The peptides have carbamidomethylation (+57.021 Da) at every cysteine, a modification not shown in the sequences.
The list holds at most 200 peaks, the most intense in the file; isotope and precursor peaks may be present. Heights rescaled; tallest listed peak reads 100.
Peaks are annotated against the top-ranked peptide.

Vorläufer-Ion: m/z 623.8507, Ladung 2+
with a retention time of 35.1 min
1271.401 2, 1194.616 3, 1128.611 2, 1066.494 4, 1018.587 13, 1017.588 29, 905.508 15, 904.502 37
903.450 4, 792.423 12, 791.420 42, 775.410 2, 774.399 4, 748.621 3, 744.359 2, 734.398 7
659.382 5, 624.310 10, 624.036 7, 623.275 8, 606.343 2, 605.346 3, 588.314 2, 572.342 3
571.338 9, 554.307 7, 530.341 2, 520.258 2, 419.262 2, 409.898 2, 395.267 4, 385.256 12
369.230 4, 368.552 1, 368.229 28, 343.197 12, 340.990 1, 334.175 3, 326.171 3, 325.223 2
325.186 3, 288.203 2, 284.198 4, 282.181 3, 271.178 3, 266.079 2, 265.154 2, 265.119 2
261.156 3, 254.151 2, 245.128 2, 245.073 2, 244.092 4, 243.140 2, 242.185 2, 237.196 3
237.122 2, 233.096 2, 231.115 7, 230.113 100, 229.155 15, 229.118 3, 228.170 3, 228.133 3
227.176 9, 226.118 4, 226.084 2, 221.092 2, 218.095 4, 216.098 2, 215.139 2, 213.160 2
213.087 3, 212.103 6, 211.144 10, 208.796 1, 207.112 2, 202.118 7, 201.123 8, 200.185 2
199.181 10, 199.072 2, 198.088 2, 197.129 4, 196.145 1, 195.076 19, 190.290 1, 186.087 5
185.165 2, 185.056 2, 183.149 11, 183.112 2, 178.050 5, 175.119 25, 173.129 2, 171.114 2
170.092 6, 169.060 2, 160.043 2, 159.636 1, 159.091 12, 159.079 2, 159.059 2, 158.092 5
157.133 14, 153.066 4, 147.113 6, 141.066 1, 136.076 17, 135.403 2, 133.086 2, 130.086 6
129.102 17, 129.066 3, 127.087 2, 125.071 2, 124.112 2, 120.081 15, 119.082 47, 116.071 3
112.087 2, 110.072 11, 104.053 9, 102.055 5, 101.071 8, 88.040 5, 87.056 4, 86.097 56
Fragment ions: 175.12 y1, 288.20 y2, 385.26 y3, 571.34 y4, 734.40 y5, 791.42 y6, 904.50 y7, 1017.59 y8, 230.11 b2, 343.20 b3, 158.09 y1-17, 271.18 y2-17, 368.23 y3-17, 554.31 y4-17, 774.40 y6-17, 1128.61 y9-17, 212.10 b2-18, 213.09 b2-17, 325.19 b3-18, 326.17 b3-17, 202.12 a2, 171.11 internal IG, 183.15 internal PL-28, 199.18 internal II-28, 211.14 internal PL, 221.09 internal GY, 227.18 internal II, 284.20 internal IIG, 334.18 internal IGY, 520.26 internal IGYW, 86.10 Imm-L/I, 101.07 Imm-Q, 112.09 Imm-R-17, 136.08 Imm-Y, 159.09 Imm-W, 200.19 internal II-28 isotope, 231.12 b2 isotope, 369.23 y3-17 isotope, 572.34 y4 isotope, 792.42 y6 isotope, 905.51 y7 isotope, 1018.59 y8 isotope
Putative IDs:
1. TQIIGYWPLR - 0.99
Modified residues: none
Precursor mass error: -0.1 ppm
Residues the ladder does not order: T1-Q2

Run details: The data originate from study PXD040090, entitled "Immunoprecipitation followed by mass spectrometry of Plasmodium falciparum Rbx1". The specimen is from Plasmodium falciparum 3D7. The sample: genotype: episomal PfRbx1-myc expression; treatment: Myc-Trap immunoprecipitation; extract: anti-Myc immunoprecipitate eluate. Cleavage enzyme: trypsin. Acquisition: HCD on Q Exactive HF.